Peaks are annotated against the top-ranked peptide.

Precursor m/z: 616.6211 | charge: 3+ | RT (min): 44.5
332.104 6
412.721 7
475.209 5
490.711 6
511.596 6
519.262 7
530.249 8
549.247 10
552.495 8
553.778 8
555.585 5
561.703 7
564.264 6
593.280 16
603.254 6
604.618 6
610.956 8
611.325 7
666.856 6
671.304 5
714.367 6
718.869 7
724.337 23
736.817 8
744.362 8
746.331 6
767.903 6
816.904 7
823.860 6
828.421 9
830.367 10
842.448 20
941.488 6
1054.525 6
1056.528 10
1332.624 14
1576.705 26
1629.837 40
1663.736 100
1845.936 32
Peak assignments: y_6 (714.367) | y_7 +N (828.421) | y_8 +L (941.488) | y_9 +D (1056.528) | y_10 2+ +E (593.280) | y_11 +F (1332.624) | y_12 2+ +D (724.337) | y_13 +E (1576.705) | y_14 +S (1663.736) | y_14-NH3 2+ (823.860) | precursor-NH3 3+ (610.956)
Sequence: ALSEDFEDLNHDTTLK (99%)
Molecular formula: C79H122N20O31
Monoisotopic mass: 1846.8585 Da
Bonds covered: 9 of 15
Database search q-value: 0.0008
Specificity: one end was not made by the enzyme

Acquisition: Enzyme: trypsin.